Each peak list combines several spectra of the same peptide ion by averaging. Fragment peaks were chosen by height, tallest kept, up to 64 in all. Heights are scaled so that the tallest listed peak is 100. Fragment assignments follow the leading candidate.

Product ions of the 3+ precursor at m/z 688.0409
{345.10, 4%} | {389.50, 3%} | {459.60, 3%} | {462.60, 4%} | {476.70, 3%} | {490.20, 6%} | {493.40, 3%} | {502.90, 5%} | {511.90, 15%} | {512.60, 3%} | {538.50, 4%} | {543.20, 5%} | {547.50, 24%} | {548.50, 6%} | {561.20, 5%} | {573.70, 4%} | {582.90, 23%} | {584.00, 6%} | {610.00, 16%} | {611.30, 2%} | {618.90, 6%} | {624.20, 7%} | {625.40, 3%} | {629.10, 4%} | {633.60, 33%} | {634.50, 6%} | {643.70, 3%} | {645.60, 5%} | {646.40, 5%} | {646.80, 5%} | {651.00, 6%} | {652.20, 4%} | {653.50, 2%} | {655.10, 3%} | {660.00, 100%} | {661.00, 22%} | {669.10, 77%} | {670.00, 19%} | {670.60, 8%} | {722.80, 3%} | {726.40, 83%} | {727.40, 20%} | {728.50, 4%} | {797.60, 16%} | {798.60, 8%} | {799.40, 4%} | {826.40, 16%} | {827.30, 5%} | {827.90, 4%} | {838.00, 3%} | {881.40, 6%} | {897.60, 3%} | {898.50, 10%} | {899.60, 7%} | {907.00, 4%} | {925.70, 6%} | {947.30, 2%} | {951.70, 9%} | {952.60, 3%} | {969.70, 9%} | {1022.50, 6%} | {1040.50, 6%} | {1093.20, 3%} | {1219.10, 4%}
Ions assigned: b11++ 547.50, b12++ 582.90, y14-H2O++ 610.00, y14++ 618.90, b13++ 633.60, b14-H2O++ 660.00, b14++ 669.10, y8 726.40, y9 797.60, y9 isotope 798.60, b8 826.40, b8 isotope 827.30, b18++ 838.00, y10 898.50, y10 isotope 899.60, y11 969.70, b10 1022.50, y12 1040.50
Top candidate: GHAKPYTAPVAATAPVAASGPK
How sure: 99%
Other candidates: n/a
Modified residues: none
Share of listed intensity explained: 63%
Protein's organism: Escherichia coli

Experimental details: Source organism: Escherichia coli. MS2 fragmentation method: CID. MS2 resolution: low (0.5 m/z tolerance).